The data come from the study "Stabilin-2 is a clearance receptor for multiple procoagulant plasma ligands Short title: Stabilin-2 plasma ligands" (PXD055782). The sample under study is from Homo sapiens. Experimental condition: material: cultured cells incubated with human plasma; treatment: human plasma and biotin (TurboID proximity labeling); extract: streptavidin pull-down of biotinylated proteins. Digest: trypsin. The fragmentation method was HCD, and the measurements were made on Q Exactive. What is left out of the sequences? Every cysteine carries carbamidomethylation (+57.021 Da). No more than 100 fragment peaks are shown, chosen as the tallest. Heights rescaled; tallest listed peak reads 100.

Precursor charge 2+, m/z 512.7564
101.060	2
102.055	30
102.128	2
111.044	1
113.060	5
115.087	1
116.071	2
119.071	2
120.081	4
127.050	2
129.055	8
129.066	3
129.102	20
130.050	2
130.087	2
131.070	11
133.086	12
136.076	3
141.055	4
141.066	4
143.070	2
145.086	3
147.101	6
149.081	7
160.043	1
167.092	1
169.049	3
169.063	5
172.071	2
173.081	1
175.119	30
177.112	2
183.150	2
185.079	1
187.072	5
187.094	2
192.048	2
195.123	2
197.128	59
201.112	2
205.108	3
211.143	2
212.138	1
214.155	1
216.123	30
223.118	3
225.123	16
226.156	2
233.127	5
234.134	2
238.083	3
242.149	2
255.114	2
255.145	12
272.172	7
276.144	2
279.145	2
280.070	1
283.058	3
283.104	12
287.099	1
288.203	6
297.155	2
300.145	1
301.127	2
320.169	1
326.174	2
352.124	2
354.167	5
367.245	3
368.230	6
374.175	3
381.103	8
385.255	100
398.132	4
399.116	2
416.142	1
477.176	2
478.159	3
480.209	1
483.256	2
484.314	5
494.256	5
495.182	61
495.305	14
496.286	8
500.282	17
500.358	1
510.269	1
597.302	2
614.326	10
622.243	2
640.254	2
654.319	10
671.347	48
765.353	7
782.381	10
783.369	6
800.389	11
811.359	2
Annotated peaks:
y(1)	175.119
y(2)	288.203
y(3)	385.255
y(4)	500.282
y(5)	614.326
y(6)	671.347
y(7)	800.389
b(2)	225.123
b(3)	354.167
b(6)	640.254
y(3)-H2O	367.245
y(3)-NH3	368.230
y(4)-NH3	483.256
y(5)-NH3	597.302
y(6)-NH3	654.319
y(7)-H2O	782.381
y(7)-NH3	783.369
b(6)-H2O	622.243
a(2)	197.128
a(3)	326.174
int(GN)	172.071
int(PL-CO)	183.150
int(EG)	187.072
int(PL)	211.143
int(GND)	287.099
int(EGND)	416.142
immonium E	102.055
Peptide matches:
  [Gln->pyro-Glu]-QLEGNDPLR - confident
Modified residues: cyclisation to pyroglutamate on the N-terminus
Precursor mass error: -0.3 ppm
Explained intensity: 53%
Backbone bonds with an ion: 7 of 8
Protein match: Stabilin-2 (STAB2, Q8WWQ8)
Taxon: Homo sapiens
Measured neutral mass: 1023.498 Da
Order not fixed by the main ion series: Q1-L2